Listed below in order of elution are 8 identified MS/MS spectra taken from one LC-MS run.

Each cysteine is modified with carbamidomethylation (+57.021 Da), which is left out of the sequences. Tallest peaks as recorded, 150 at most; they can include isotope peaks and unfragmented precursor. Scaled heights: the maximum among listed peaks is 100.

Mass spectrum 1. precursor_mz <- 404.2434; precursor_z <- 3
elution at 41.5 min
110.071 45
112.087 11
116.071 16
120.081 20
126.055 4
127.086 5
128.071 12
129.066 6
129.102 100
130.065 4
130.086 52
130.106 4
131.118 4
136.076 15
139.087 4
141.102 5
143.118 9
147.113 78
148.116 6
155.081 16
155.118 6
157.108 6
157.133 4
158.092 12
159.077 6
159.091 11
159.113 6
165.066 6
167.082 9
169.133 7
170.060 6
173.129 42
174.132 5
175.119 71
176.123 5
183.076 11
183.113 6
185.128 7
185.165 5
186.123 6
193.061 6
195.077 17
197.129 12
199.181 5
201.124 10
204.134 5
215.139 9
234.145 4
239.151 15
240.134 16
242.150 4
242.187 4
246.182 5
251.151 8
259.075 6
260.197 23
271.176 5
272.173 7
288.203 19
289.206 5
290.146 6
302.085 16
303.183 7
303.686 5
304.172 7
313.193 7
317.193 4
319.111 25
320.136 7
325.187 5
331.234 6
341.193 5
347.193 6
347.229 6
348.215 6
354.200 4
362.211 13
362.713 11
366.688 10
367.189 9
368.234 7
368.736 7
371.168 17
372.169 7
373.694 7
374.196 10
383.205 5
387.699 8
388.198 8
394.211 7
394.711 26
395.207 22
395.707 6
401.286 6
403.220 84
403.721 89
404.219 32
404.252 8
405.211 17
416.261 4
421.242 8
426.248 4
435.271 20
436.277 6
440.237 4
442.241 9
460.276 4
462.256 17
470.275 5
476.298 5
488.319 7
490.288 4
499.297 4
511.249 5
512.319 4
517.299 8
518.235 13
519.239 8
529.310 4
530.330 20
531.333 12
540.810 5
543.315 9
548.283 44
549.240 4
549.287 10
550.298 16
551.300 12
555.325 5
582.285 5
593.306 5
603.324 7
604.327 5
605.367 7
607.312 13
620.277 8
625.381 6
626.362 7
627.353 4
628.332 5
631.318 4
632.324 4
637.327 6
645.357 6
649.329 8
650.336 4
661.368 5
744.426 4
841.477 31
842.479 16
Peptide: IQKPVQADALK
ID confidence: confident
Precursor error: +0.2 ppm | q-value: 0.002
Peak labels: 129.102 -> y1-H2O | 147.113 -> y1 | 130.086 -> y1-NH3 | 841.477 -> y8 | 260.197 -> y2 | 842.479 -> y8 isotope | 517.299 -> y5 | 421.242 -> y8++ | 645.357 -> y6 | 148.116 -> y1 isotope | 331.234 -> y3 | 628.332 -> y6-NH3 | 540.810 -> y10-NH3++ | 242.150 -> b2 | 130.106 -> y1-H2O isotope | 242.187 -> y2-H2O | 744.426 -> y7

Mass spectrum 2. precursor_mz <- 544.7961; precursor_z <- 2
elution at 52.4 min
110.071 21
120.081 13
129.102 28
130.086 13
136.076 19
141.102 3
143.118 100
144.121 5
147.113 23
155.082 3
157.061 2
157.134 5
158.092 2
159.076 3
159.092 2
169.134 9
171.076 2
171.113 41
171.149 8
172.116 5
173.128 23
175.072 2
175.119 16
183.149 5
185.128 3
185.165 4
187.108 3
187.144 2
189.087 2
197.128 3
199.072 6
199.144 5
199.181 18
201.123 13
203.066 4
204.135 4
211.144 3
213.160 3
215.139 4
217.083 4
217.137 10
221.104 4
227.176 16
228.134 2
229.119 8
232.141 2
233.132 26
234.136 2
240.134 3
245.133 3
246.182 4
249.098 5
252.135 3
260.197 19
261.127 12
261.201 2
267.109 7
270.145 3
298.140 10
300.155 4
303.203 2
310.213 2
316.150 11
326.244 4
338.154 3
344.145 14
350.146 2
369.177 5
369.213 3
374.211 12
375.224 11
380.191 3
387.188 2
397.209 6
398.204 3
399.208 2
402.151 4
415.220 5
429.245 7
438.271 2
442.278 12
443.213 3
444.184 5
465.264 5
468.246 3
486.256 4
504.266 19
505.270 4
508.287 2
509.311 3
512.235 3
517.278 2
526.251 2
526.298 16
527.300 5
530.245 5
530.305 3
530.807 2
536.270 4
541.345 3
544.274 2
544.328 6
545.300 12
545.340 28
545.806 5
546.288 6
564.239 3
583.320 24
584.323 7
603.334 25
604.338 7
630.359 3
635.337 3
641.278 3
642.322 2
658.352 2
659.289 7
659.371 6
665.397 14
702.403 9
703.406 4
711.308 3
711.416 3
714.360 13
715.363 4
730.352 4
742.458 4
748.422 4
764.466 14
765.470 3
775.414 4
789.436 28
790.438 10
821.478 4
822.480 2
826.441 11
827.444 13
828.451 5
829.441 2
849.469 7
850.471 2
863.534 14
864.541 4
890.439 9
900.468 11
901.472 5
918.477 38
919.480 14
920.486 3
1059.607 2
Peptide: AVESVVEDIK
ID confidence: confident
Precursor error: +1.4 ppm | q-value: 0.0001
Peak labels: 143.118 -> a2 | 171.113 -> b2 | 918.477 -> y8 | 129.102 -> y1-H2O | 789.436 -> y7 | 603.334 -> y5 | 147.113 -> y1 | 504.266 -> y4 | 260.197 -> y2 | 919.480 -> y8 isotope | 344.145 -> internal VED | 714.360 -> b7 | 130.086 -> y1-NH3 | 375.224 -> y3 | 900.468 -> y8-H2O | 790.438 -> y7 isotope | 702.403 -> y6 | 604.338 -> y5 isotope | 144.121 -> a2 isotope | 369.177 -> b4-H2O | 901.472 -> y8-H2O isotope | 415.220 -> internal VESV | 172.116 -> b2 isotope | 715.363 -> b7 isotope | 486.256 -> b5 | 505.270 -> y4 isotope | 300.155 -> b3 | 703.406 -> y6 isotope | 920.486 -> y8 2nd isotope | 443.213 -> internal VVED | 468.246 -> b5-H2O | 387.188 -> b4 | 261.201 -> y2 isotope
Likely co-fragmented peptide: SIDSM(ox)VPIGR, 2+, precursor 545.78. Ions: 175.119 -> y1 | 201.123 -> b2 | 232.141 -> y2 | 316.150 -> b3 | 442.278 -> y4 | 541.345 -> y5 | 775.414 -> y7 | 890.439 -> y8

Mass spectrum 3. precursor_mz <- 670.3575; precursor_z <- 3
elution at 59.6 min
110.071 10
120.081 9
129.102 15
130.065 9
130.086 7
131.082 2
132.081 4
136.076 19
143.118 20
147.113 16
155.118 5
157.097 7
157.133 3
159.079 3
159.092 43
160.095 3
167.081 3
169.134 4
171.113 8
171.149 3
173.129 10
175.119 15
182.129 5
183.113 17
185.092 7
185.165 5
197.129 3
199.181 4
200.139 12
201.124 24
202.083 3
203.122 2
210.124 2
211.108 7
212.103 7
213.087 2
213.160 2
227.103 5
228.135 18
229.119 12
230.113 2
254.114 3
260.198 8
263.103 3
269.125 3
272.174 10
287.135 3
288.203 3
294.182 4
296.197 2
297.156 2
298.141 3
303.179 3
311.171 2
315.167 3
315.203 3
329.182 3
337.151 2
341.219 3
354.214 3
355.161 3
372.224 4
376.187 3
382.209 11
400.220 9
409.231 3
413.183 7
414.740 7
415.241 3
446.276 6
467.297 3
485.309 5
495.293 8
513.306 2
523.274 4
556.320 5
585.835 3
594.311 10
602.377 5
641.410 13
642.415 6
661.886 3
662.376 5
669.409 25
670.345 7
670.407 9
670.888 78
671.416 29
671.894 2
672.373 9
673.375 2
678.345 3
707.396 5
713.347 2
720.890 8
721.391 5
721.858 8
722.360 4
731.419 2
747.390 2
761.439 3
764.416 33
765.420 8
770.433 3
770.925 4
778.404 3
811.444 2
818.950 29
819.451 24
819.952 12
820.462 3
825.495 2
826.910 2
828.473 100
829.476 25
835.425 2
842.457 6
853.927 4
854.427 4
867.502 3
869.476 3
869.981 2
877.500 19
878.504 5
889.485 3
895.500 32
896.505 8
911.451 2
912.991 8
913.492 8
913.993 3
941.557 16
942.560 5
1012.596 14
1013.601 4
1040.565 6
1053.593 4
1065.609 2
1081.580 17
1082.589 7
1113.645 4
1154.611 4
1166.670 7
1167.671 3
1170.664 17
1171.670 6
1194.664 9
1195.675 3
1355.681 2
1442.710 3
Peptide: SPSTPVGIIQWGTRPEQR
ID confidence: probable
Precursor error: +0.8 ppm | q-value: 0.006
Peak labels: 159.092 -> imm W | 818.950 -> y14++ | 819.451 -> y14++ isotope | 175.119 -> y1 | 819.952 -> y14++ 2nd isotope | 912.991 -> y16++ | 720.890 -> y12++ | 913.492 -> y16++ isotope | 157.097 -> a2 | 185.092 -> b2 | 721.391 -> y12++ isotope | 869.476 -> y15++ | 355.161 -> b4-H2O | 913.993 -> y16++ 2nd isotope | 254.114 -> b3-H2O | 167.081 -> b2-H2O | 160.095 -> imm W isotope | 303.179 -> y2 | 869.981 -> y15++ isotope
Likely co-fragmented peptide: RGIGTAIPEWIK, 2+, precursor 670.89. Ions: 147.113 -> y1 | 260.198 -> y2 | 446.276 -> y3 | 556.320 -> b6 | 669.409 -> b7 | 672.373 -> y5 | 895.500 -> b9 | 1081.580 -> b10 | 1194.664 -> b11

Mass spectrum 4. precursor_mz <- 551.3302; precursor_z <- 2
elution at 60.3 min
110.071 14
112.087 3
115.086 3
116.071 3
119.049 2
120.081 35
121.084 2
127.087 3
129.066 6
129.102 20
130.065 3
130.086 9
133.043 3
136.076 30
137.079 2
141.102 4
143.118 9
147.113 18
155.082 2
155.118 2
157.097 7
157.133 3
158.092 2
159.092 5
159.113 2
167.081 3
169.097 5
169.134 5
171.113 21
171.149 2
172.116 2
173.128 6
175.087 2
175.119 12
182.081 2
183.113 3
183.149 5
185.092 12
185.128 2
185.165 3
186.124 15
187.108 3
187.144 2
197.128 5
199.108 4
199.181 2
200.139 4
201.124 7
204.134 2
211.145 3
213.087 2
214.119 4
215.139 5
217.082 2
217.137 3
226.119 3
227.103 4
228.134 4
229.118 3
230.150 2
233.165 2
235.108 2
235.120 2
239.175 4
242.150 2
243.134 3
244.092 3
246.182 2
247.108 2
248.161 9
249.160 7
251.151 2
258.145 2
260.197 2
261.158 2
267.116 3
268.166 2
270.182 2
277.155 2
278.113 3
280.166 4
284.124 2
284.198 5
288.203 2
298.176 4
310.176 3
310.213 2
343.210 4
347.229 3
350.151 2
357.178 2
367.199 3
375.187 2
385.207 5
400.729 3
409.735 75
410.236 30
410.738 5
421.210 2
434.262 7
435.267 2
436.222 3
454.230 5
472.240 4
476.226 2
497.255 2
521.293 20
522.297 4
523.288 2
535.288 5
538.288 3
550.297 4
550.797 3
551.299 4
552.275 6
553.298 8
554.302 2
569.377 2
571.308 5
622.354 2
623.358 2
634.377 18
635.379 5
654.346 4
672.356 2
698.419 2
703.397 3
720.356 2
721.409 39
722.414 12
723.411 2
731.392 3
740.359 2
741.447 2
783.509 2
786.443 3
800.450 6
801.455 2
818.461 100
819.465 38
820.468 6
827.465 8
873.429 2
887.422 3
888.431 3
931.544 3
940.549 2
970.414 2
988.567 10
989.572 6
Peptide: LGLPSISSVTK
ID confidence: confident
Precursor error: +1.6 ppm | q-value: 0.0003
Peak labels: 818.461 -> y8 | 409.735 -> y8++ | 721.409 -> y7 | 819.465 -> y8 isotope | 410.236 -> y8++ isotope | 171.113 -> b2 | 129.102 -> y1-H2O | 521.293 -> y5 | 147.113 -> y1 | 634.377 -> y6 | 185.092 -> internal PS | 722.414 -> y7 isotope | 988.567 -> y10 | 130.086 -> y1-NH3 | 248.161 -> y2 | 143.118 -> a2 | 157.097 -> internal PS-CO | 201.124 -> internal SI | 434.262 -> y4 | 173.128 -> internal SI-CO | 800.450 -> y8-H2O | 820.468 -> y8 2nd isotope | 989.572 -> y10 isotope | 385.207 -> internal PSIS | 635.379 -> y6 isotope | 183.149 -> internal LP-CO | 571.308 -> internal PSISSV | 169.097 -> internal SV-H2O | 284.198 -> b3 | 410.738 -> y8++ 2nd isotope | 280.166 -> internal LPS-H2O | 522.297 -> y5 isotope | 298.176 -> internal LPS | 472.240 -> internal PSISS | 167.081 -> internal PS-H2O | 211.145 -> internal LP | 187.108 -> internal SV | 347.229 -> y3 | 400.729 -> y8-H2O++ | 931.544 -> y9 | 703.397 -> y7-H2O | 183.113 -> internal SI-H2O | 172.116 -> b2 isotope | 268.166 -> internal GLP | 435.267 -> y4 isotope | 723.411 -> y7 2nd isotope | 159.113 -> internal SV-CO | 230.150 -> y2-H2O | 375.187 -> internal SISS | 801.455 -> y8-H2O isotope
Likely co-fragmented peptide: YLEELLPAR, 2+, precursor 552.31. Ions: 175.119 -> y1 | 277.155 -> b2 | 343.210 -> y3 | 569.377 -> y5 | 698.419 -> y6 | 827.465 -> y7 | 940.549 -> y8

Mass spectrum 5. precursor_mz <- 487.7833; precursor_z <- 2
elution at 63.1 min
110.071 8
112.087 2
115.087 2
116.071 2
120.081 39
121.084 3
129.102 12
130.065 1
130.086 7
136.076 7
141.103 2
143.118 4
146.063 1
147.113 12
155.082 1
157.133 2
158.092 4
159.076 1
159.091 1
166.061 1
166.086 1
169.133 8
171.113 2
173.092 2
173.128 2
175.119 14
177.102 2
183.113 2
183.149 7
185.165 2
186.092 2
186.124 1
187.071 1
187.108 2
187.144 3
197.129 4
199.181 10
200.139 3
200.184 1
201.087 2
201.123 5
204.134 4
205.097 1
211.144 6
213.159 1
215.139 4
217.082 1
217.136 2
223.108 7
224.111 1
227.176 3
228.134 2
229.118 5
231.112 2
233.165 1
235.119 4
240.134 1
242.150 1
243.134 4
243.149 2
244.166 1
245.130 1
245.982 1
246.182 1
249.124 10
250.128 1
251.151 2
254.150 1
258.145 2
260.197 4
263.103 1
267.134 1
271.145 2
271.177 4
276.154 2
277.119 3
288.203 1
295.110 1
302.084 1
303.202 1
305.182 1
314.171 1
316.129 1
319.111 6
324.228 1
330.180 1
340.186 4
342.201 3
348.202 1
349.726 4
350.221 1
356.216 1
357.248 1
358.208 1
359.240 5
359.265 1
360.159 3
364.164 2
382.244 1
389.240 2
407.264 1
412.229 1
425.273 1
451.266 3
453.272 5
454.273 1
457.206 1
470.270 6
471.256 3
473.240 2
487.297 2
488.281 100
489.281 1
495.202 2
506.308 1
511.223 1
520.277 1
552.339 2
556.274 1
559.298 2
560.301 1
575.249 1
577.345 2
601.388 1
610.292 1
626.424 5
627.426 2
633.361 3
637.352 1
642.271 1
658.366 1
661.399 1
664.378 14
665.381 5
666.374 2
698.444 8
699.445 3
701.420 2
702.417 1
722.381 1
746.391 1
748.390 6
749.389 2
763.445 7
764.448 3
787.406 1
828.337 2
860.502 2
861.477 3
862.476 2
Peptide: LVEMIELK
ID confidence: probable
Precursor error: +0.2 ppm | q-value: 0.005
Peak labels: 129.102 -> y1-H2O | 147.113 -> y1 | 130.086 -> y1-NH3 | 260.197 -> y2 | 861.477 -> y7 | 633.361 -> y5 | 342.201 -> b3 | 185.165 -> a2 | 862.476 -> y7 isotope | 473.240 -> b4 | 389.240 -> y3 | 243.149 -> y4-NH3++ | 213.159 -> b2

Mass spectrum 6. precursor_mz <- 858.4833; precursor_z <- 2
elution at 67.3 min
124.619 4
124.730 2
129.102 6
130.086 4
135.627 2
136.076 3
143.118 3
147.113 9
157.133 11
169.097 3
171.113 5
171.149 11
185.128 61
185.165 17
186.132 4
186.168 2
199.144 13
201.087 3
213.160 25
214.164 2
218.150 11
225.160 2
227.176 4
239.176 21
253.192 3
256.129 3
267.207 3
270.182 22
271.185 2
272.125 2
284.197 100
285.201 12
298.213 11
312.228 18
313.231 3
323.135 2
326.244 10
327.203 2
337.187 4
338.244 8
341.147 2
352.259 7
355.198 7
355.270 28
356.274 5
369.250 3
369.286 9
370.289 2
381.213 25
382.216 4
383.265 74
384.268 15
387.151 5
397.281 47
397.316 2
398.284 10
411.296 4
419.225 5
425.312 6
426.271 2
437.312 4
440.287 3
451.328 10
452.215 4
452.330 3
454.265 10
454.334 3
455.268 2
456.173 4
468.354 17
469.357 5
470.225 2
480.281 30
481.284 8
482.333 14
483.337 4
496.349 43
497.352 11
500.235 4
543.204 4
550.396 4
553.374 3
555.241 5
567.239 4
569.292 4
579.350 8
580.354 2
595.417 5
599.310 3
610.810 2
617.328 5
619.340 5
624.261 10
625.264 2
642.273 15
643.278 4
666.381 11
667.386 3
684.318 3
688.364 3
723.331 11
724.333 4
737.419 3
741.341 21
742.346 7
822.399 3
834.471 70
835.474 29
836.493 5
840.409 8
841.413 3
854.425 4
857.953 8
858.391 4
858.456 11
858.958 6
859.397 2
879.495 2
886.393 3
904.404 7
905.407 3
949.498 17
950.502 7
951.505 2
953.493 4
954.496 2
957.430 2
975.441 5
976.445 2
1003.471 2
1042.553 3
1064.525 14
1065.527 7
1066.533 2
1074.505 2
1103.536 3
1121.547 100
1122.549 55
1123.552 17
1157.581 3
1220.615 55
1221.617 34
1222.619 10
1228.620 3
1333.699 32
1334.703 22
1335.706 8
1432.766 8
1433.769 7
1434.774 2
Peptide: LAVVLVGDDPASVVYAK
ID confidence: confident
Precursor error: +0.9 ppm | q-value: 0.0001
Peak labels: 1121.547 -> y11 | 284.197 -> b3 | 383.265 -> b4 | 834.471 -> y8 | 185.128 -> b2 | 1122.549 -> y11 isotope | 1220.615 -> y12 | 496.349 -> b5 | 1221.617 -> y12 isotope | 1333.699 -> y13 | 480.281 -> y4 | 835.474 -> y8 isotope | 355.270 -> a4 | 381.213 -> y3 | 213.160 -> internal VL | 1334.703 -> y13 isotope | 270.182 -> internal AVV | 312.228 -> internal VVL | 185.165 -> internal VL-CO | 468.354 -> a5 | 949.498 -> y9 | 1123.552 -> y11 2nd isotope | 384.268 -> b4 isotope | 1064.525 -> y10 | 199.144 -> internal VV | 285.201 -> b3 isotope | 218.150 -> y2 | 157.133 -> a2 | 497.352 -> b5 isotope | 666.381 -> y6 | 171.149 -> internal VV-CO | 454.265 -> internal PASVV | 1222.619 -> y12 2nd isotope | 147.113 -> y1 | 579.350 -> y5 | 1432.766 -> y14 | 1335.706 -> y13 2nd isotope | 481.284 -> y4 isotope | 1065.527 -> y10 isotope | 950.502 -> y9 isotope | 355.198 -> internal PASV | 1433.769 -> y14 isotope | 129.102 -> y1-H2O | 356.274 -> a4 isotope | 617.328 -> internal PASVVY | 171.113 -> internal AV | 595.417 -> b6 | 469.357 -> a5 isotope | 387.151 -> internal VGDD | 382.216 -> y3 isotope | 186.132 -> b2 isotope | 130.086 -> y1-NH3 | 411.296 -> internal VVLV | 667.386 -> y6 isotope | 256.129 -> internal PAS | 313.231 -> internal VVL isotope | 369.250 -> internal VLVG | 143.118 -> internal AV-CO | 136.076 -> imm Y | 169.097 -> internal PA | 737.419 -> y7 | 1103.536 -> y11-H2O | 214.164 -> internal VL isotope | 580.354 -> y5 isotope | 455.268 -> internal PASVV isotope | 951.505 -> y9 2nd isotope | 271.185 -> internal AVV isotope | 1066.533 -> y10 2nd isotope | 610.810 -> y12++ | 1434.774 -> y14 2nd isotope | 186.168 -> internal VL-CO isotope
Likely co-fragmented peptide: EAASMADYFITVTGNK, 2+, precursor 859.41. Ions: 201.087 -> b2 | 272.125 -> b3 | 419.225 -> y4 | 619.340 -> y6 | 879.495 -> y8 | 1042.553 -> y9 | 1157.581 -> y10 | 1228.620 -> y11

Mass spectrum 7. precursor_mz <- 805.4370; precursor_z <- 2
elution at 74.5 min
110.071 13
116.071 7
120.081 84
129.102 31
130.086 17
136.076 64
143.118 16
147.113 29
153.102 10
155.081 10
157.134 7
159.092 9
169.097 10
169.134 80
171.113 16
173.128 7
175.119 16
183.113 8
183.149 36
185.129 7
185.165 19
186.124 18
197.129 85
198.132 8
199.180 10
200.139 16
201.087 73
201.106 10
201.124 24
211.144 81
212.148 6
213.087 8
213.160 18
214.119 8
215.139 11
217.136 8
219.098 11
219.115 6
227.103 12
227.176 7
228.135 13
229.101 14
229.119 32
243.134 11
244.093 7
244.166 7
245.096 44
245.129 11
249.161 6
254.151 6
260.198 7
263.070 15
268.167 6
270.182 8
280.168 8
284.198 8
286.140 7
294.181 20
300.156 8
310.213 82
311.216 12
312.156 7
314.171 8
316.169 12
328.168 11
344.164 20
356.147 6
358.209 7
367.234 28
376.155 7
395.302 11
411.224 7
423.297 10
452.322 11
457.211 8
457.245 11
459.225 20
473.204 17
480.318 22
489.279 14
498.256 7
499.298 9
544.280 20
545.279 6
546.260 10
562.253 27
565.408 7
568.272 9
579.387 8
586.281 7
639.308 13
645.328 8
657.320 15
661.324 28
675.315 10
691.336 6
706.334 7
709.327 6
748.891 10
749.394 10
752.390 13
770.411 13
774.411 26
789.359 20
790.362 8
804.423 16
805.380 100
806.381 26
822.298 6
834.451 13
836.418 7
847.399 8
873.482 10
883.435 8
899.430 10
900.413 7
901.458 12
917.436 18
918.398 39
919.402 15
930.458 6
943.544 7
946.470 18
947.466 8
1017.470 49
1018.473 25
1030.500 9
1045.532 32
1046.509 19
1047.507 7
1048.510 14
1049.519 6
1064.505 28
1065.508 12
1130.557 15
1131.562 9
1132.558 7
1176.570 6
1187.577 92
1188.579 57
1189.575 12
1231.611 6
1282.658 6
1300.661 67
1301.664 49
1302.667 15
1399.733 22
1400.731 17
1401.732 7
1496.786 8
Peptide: IPVLGLVENMSYFK
ID confidence: confident
Precursor error: +0.6 ppm | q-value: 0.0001
Peak labels: 1187.577 -> y10 | 120.081 -> imm F | 310.213 -> b3 | 211.144 -> b2 | 1300.661 -> y11 | 136.076 -> imm Y | 1188.579 -> y10 isotope | 1301.664 -> y11 isotope | 1017.470 -> y8 | 918.398 -> y7 | 183.149 -> a2 | 129.102 -> y1-H2O | 147.113 -> y1 | 367.234 -> internal PVLG | 1018.473 -> y8 isotope | 480.318 -> b5 | 1399.733 -> y12 | 789.359 -> y6 | 544.280 -> y4 | 294.181 -> y2 | 130.086 -> y1-NH3 | 1400.731 -> y12 isotope | 1130.557 -> y9 | 919.402 -> y7 isotope | 1302.667 -> y11 2nd isotope | 311.216 -> b3 isotope | 1189.575 -> y10 2nd isotope | 452.322 -> a5 | 395.302 -> a4 | 457.245 -> y3 | 675.315 -> y5 | 748.891 -> y13++ | 423.297 -> b4 | 749.394 -> y13++ isotope | 1131.562 -> y9 isotope | 270.182 -> internal VLG | 579.387 -> internal PVLGLV | 1496.786 -> y13 | 790.362 -> y6 isotope | 284.198 -> internal LGL | 1401.732 -> y12 2nd isotope | 1132.558 -> y9 2nd isotope | 212.148 -> b2 isotope | 545.279 -> y4 isotope | 1282.658 -> y11-H2O

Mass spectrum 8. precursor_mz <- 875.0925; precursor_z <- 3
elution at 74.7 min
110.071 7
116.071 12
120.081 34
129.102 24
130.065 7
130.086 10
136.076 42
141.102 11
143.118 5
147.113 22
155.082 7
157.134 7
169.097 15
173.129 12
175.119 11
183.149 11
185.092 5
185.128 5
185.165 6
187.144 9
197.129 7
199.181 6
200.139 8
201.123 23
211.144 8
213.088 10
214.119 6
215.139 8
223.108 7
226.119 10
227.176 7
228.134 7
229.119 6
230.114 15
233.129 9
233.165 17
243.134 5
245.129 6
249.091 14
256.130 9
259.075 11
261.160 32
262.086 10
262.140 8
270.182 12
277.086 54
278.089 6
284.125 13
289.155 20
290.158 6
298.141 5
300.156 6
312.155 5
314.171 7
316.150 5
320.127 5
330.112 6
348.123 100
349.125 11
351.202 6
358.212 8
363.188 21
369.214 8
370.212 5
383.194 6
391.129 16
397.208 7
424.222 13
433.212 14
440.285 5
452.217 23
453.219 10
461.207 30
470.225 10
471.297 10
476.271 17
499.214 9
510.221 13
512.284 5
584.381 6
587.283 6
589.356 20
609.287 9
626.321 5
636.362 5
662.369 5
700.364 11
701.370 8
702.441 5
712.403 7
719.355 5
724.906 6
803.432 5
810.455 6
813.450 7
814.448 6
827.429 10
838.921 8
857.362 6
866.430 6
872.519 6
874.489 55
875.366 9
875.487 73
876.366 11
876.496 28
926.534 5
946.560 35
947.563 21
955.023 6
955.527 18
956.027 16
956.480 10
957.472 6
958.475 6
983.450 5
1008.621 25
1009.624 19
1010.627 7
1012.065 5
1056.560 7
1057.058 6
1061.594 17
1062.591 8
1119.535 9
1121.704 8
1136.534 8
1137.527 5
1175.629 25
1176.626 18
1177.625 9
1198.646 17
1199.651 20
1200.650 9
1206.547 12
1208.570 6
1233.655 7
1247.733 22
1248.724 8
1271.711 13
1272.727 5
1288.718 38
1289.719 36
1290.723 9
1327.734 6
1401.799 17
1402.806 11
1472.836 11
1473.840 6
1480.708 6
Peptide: LFYVDPQSGEPALSYEDISFFAK
ID confidence: probable
Precursor error: +1.0 ppm | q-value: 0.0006
Peak labels: 136.076 -> imm Y | 120.081 -> imm F | 261.160 -> b2 | 129.102 -> y1-H2O | 201.123 -> y2-NH3 | 147.113 -> y1 | 233.165 -> a2 | 424.222 -> b3 | 130.086 -> y1-NH3 | 956.480 -> y8 | 827.429 -> y7 | 470.225 -> y8-NH3++ | 1119.535 -> y9 | 1136.534 -> b10 | 200.139 -> y2-H2O | 712.403 -> y6 | 1137.527 -> b10 isotope | 512.284 -> y4

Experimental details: Digestion: trypsin. Instrument: Orbitrap Exploris 480; fragmentation: HCD.